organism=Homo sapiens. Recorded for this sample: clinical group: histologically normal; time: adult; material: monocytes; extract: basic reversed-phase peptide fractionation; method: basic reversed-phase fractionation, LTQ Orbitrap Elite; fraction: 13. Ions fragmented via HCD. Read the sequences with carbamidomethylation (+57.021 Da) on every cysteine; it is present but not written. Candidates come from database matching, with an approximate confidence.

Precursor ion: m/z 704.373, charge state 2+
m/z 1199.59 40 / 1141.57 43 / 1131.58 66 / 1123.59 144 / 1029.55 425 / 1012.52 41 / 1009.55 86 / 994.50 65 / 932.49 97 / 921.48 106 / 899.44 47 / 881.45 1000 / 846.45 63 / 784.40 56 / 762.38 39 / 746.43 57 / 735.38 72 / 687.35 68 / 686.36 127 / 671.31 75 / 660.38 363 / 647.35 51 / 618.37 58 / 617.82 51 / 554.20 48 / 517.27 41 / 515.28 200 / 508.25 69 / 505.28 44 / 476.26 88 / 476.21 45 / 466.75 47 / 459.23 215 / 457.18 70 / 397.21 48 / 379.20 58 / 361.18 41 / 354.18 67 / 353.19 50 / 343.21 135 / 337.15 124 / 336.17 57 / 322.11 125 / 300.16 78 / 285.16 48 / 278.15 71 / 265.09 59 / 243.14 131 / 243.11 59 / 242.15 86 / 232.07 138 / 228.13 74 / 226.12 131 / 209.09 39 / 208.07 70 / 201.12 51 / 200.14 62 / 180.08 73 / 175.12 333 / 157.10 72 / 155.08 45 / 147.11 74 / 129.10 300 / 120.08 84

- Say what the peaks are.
  175.12 (y1+ +R); 361.18 (y3+ +AD); 508.25 (y4+ +F); 671.31 (y5+ +Y); 784.40 (y6+ +L); 881.45 (y7+ +P); 1009.55 (y8+ +K); 505.28 (y8++); 1123.59 (y9+ +N); 157.10 (b1+ +[+43.0058]-I); 285.16 (b2+ +Q); 617.82 (y10-NH3++); 1029.55 (b8-H2O+); 515.28 (b8-H2O++); 129.10 (a1+); 243.11 (int QN); 243.14 (int NK); 120.08 (imm F)

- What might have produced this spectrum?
  [+43.0058]-IQNKPLYFADR (confidence 99%)

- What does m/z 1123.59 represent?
  Peak at m/z 1123.59, assigned y9+: the last 9 residues (NKPLYFADR), charge 1+.